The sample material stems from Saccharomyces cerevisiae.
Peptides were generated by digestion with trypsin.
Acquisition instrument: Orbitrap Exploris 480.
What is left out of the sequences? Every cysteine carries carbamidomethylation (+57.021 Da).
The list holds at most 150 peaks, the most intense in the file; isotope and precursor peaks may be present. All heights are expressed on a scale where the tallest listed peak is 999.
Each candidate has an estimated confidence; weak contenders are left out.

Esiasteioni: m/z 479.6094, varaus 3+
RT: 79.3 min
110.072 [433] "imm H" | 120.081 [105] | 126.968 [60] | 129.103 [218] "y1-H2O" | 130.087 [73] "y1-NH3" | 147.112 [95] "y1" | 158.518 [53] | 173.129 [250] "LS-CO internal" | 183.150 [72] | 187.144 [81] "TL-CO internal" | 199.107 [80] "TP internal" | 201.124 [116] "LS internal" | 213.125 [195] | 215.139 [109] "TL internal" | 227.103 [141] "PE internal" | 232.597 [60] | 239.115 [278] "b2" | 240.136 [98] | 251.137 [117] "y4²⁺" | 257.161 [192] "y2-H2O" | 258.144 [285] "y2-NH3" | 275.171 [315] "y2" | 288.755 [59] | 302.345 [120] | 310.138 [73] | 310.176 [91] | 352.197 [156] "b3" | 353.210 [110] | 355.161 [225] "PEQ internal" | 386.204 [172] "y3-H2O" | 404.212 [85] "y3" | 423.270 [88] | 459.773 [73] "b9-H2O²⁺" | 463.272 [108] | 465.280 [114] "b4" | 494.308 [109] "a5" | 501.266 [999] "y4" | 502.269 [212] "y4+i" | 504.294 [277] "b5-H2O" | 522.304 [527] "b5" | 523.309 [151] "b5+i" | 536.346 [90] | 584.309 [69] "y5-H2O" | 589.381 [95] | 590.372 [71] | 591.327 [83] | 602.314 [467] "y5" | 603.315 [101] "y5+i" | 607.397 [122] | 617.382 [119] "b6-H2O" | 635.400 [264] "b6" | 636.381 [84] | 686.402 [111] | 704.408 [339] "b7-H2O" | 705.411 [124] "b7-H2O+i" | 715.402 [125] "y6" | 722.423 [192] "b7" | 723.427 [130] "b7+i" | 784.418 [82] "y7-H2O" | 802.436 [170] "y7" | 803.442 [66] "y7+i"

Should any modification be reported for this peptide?
No, none to report.

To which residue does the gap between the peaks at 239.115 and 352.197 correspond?
Taking the difference yields 113.082, in agreement with leucine or isoleucine (L/I), residue mass 113.084.

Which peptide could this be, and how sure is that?
HTLLGLSLTPEQK
Conf.: almost certain
Other contenders: none in contention

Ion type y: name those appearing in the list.
y1, y2, y3, y4, y5, y6 and y7.

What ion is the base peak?
The annotation at m/z 501.266 is y4, which stands for the last 4 residues (PEQK), charge 1+.

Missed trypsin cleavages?
Count: 0.